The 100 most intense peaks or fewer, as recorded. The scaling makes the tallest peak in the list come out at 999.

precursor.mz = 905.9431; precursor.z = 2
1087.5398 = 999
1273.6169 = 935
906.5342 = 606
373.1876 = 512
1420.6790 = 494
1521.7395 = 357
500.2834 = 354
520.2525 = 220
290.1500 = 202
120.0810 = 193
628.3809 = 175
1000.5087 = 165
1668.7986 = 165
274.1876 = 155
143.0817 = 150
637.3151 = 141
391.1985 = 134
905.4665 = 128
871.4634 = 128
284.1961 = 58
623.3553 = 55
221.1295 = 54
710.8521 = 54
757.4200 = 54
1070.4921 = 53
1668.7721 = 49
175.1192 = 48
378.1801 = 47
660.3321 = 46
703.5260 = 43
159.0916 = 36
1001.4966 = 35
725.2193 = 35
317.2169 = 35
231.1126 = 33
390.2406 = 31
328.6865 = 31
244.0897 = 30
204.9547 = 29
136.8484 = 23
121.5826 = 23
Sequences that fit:
1. [+43.0058]-VFTFWSENEKPEVR (confidence 0.90)
Mods: carbamylation on the N-terminus
Elemental formula: C83H119N21O25
Calculated mass: 1809.8686 Da
Share of listed intensity explained: 80%
From protein: Sequestosome-1-like isoform X1 (LOC113496361, A0A7E5VT66)
Measured neutral mass: 1809.872 Da
Order not shown by the fragments: P11-E12
Fragment assignments: immonium F = 120.0810; b1 = 143.0817; immonium W = 159.0916; y1 = 175.1192; y2 = 274.1876; b2 = 290.1500; b3-H2O = 373.1876; b3 = 391.1985; y4 = 500.2834; b4-H2O = 520.2525; y5 = 628.3809; y10^2 = 637.3151; y11^2 = 710.8521; y6 = 757.4200; y7 = 871.4634; y8 = 1000.5087; y9 = 1087.5398; y10 = 1273.6169; y11 = 1420.6790; y12 = 1521.7395; y13 = 1668.7986

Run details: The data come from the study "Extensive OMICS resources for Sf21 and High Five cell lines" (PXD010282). Species listed for the study: Spodoptera frugiperda and Trichoplusia ni. Recorded for this sample: strain: High Five; material: cells; extract: tryptic peptides, high pH reversed-phase prefractionated; method: MaxQuant Andromeda peak list, HCD FTMS. The protease here was trypsin. Multiply charged fragments may be listed at their singly charged m/z, since the data were charge-deconvoluted.